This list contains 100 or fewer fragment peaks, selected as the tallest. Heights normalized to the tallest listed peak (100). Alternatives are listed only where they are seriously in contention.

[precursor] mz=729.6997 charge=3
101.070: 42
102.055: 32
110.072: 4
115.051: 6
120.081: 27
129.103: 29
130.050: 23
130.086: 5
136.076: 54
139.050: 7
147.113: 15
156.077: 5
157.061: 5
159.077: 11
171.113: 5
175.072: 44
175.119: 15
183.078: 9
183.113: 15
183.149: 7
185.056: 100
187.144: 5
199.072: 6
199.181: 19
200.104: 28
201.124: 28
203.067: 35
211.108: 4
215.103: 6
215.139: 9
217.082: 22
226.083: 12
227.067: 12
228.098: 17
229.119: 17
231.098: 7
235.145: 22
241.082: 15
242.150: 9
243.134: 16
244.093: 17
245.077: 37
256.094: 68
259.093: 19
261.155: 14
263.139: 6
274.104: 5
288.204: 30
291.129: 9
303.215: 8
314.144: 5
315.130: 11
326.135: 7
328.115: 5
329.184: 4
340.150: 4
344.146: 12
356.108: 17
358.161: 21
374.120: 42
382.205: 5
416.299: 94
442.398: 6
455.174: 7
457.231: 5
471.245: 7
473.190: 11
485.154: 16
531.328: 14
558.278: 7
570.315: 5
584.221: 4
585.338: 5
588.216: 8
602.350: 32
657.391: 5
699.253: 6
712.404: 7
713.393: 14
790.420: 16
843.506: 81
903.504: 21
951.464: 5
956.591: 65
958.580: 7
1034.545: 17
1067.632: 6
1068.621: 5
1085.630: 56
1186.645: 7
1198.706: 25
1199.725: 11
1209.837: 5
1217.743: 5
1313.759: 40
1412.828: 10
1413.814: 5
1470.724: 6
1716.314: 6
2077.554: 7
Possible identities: {"DSAQDEEVDIELIQADLRK": "99%"}
Intensity explained: 69%
Neutral mass: 2186.077 Da
Marked peaks: 101.070 -> Imm-Q; 102.055 -> Imm-E; 129.103 -> y1-18; 130.086 -> y1-17; 147.113 -> y1; 159.077 -> internal SA; 175.072 -> a2; 185.056 -> b2-18; 200.104 -> internal AQ; 201.124 -> internal EV-28; 203.067 -> b2; 211.108 -> internal EV-18; 215.103 -> internal VD; 215.139 -> internal IE-28; 217.082 -> internal DE-28; 227.067 -> internal DE-18; 229.119 -> internal EV; 231.098 -> internal EE-28; 241.082 -> internal EE-18; 242.150 -> internal IQ; 243.134 -> internal IE; 244.093 -> internal QD; 245.077 -> internal DE; 256.094 -> b3-18; 259.093 -> internal EE; 274.104 -> b3; 303.215 -> y2; 315.130 -> internal AQD; 326.135 -> internal EVD-18; 340.150 -> internal EEV-18; 344.146 -> internal EVD; 356.108 -> internal DEE-18; 358.161 -> internal EEV; 374.120 -> internal DEE; 416.299 -> y3; 457.231 -> internal EVDI; 471.245 -> internal DIEL; 473.190 -> internal DEEV; 531.328 -> y4; 585.338 -> y5-17; 712.404 -> y6-18; 713.393 -> y6-17; 843.506 -> y7; 956.591 -> y8; 1067.632 -> y9-18; 1068.621 -> y9-17; 1085.630 -> y9; 1198.706 -> y10; 1313.759 -> y11; 1412.828 -> y12

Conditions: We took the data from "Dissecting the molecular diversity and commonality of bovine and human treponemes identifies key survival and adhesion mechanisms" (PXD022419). The sample: material: cell pellet. Protein cleavage by trypsin. Which instrument? Q Exactive.